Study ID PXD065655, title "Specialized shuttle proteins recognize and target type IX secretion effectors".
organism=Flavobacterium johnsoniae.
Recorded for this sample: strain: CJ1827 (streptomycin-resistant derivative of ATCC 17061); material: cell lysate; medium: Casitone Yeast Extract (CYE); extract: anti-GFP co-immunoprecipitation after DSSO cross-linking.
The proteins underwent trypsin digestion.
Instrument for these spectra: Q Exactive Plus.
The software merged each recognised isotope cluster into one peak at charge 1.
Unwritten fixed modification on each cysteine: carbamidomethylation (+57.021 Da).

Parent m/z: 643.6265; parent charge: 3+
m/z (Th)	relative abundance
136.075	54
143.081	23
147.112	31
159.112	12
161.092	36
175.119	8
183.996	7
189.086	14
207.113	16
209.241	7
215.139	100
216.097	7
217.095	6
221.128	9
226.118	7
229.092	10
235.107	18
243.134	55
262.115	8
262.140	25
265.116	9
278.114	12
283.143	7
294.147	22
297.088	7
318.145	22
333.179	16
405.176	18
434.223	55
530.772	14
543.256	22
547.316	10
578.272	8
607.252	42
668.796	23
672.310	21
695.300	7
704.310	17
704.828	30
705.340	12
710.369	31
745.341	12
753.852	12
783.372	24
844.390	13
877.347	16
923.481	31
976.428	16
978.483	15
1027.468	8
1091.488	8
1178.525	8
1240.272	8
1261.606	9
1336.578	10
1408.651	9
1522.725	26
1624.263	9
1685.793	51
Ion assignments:
| m/z | ion |
|---|---|
| 147.112 | y1 +K |
| 294.147 | y2 +M[+15.9949] |
| 877.347 | y6 |
| 1091.488 | y8 +TL |
| 1336.578 | y11 +GTS |
| 668.796 | y11^2 |
| 704.310 | y12^2 +A |
| 189.086 | b2 +ST |
| 753.852 | b14^2 |
| 607.252 | y4-18 |
| 672.310 | y12-64^2 |
| 695.300 | y12-18^2 |
| 745.341 | y13-17^2 |
| 318.145 | b3-18 |
| 405.176 | b4-18 |
| 161.092 | a2 |
Sequence: STFSVAGTSTLHDW[+15.9949]EM[+15.9949]K (confidence 0.60) / STFSVAGTSTLH[+15.9949]DWEM[+15.9949]K (confidence 0.10)
Observed mass: 1927.858 Da